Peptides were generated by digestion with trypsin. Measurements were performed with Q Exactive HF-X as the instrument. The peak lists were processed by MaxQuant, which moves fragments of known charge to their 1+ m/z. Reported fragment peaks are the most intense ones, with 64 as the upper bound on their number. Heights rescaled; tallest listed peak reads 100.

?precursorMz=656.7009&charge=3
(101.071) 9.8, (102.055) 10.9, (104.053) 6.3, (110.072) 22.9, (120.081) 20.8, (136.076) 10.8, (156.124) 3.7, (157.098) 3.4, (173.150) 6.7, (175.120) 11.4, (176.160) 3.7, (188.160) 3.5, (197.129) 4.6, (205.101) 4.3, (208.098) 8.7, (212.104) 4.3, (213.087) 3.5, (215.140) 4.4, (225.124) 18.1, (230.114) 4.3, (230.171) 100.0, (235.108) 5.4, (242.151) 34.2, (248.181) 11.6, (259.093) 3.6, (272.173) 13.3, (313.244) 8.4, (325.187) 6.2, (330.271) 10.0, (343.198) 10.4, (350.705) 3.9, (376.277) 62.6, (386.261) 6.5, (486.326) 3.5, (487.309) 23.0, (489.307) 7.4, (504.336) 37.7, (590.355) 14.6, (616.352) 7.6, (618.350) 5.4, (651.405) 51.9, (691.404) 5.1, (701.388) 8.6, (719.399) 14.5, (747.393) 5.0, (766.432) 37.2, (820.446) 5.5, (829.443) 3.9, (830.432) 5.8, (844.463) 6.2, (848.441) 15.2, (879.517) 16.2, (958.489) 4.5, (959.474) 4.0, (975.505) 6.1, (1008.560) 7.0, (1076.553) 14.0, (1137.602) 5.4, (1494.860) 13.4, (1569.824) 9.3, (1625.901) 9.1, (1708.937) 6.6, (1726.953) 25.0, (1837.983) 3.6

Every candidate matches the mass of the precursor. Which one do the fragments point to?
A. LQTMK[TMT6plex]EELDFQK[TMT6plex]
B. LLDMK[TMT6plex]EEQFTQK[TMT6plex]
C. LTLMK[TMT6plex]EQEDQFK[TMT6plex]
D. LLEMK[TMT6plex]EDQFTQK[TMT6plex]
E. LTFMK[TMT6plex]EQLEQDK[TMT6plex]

Final answer: A, LQTMK[TMT6plex]EELDFQK[TMT6plex]. b and y ions matched to peaks: 12 for A, 2 for B, 4 for C, 2 for D and 2 for E.

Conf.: near certain
Explained peaks: 101.071 = Imm-Q, 102.055 = Imm-E, 104.053 = Imm-M, 120.081 = Imm-F, 212.104 = QT-H2O internal, 225.124 = b2-NH3, 230.114 = QT internal, 230.171 = tag ion, 242.151 = b2, 259.093 = EE internal, 325.187 = b3-H2O, 343.198 = b3, 376.277 = y1, 486.326 = y2-H2O, 487.309 = y2-NH3, 489.307 = MK[TMT6plex] internal, 504.336 = y2, 590.355 = TMK[TMT6plex] internal, 616.352 = K[TMT6plex]EE internal, 618.350 = MK[TMT6plex]E internal, 651.405 = y3, 719.399 = TMK[TMT6plex]E internal, 747.393 = MK[TMT6plex]EE internal, 766.432 = y4, 879.517 = y5, 1008.560 = y6, 1137.602 = y7, 1494.860 = y8, 1625.901 = y9, 1708.937 = y10-H2O, 1726.953 = y10, 1837.983 = y11-NH3